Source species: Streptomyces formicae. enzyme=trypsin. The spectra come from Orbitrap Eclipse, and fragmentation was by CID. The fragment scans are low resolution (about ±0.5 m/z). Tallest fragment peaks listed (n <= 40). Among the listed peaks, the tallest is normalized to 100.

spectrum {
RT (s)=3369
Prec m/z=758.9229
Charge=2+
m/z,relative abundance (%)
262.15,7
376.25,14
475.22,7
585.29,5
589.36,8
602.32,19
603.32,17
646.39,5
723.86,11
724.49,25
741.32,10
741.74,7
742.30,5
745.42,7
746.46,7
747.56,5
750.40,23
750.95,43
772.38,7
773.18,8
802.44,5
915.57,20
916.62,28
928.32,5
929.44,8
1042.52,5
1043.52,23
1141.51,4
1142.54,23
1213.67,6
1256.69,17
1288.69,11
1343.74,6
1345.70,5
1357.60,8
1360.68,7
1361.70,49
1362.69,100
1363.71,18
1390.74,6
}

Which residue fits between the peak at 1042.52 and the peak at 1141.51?
A difference of 98.99 is observed; it matches valine (V), residue mass 99.07.

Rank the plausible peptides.
1. [TMTpro]-AVNGVGLPGGESR	99%

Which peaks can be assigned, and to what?
262.15	y2
376.25	b1
475.22	b2
585.29	y6-NH3
589.36	b3
602.32	y6
646.39	b4
745.42	b5
772.38	y8
802.44	b6
915.57	b7
1042.52	y11
1141.51	y12